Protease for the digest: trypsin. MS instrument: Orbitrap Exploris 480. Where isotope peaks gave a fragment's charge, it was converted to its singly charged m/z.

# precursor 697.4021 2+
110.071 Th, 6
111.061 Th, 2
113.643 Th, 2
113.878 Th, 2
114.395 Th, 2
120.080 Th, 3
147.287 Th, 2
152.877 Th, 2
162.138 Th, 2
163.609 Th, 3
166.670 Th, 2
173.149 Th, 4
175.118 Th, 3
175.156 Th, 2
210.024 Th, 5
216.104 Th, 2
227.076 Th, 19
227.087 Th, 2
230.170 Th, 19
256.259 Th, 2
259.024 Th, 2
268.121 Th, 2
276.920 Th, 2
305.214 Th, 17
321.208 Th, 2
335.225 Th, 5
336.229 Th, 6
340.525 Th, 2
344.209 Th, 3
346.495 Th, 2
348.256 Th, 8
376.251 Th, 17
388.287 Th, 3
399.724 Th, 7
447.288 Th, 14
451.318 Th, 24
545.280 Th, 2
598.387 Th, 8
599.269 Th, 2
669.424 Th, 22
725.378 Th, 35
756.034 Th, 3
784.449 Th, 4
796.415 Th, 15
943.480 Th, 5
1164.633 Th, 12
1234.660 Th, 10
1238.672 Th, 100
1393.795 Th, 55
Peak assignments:
m/z 1393.795: precursor
m/z 725.378: b4
m/z 451.318: y1
m/z 669.424: y3
m/z 305.214: intact tag
m/z 376.251: b1
m/z 796.415: b5
m/z 447.288: b2
m/z 348.256: a1
m/z 598.387: y2
m/z 943.480: b6
m/z 784.449: y4
m/z 120.080: immonium F
Candidates, best first:
1. [+304.2071]-AAYDAFK[+304.2071] (99%)
Modifications: a TMTpro tag on the N-terminus and a TMTpro tag on K7
Molecular formula: C53[13C]14H102N10[15N]4O17
Mass error: -0.1 ppm
Explained intensity: 48%
Backbone bonds with an ion: 6 of 6